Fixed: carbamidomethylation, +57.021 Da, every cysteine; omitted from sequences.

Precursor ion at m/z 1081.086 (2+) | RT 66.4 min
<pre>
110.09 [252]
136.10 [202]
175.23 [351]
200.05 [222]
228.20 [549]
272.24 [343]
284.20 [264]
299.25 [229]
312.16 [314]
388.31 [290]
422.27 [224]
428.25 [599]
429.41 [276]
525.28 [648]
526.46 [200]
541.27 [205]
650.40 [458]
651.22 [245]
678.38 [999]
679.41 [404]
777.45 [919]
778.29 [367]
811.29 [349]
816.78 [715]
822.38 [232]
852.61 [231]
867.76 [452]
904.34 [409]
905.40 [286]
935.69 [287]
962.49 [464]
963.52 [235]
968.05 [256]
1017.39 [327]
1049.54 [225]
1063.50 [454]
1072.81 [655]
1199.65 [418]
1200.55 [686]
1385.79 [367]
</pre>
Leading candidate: NLAELHVGQPVVHLEHGVGR, 99%
Modifications: none; Calculated mass: 2160.1552 Da; Bond coverage: 11 of 19
Fragment assignments:
ion	m/z
immonium H	110.09
y1	175.23
a2	200.05
b2	228.20
b3	299.25
y4	388.31
b4	428.25
y5	525.28
y5 13C	526.46
b5	541.27
a6	650.40
b6	678.38
b6 13C	679.41
b7	777.45
b7 13C	778.29
y15(2+)	811.29
y16(2+)	867.76
y8	904.34
y8 13C	905.40
b9	962.49
b9 13C	963.52
y11	1199.65

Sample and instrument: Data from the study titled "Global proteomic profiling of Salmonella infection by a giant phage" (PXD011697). Biological source: Salmonella phage SPN3US. The protease here was trypsin. Instrument used: Orbitrap Fusion Lumos. The fragment scans are low resolution (about ±0.5 m/z).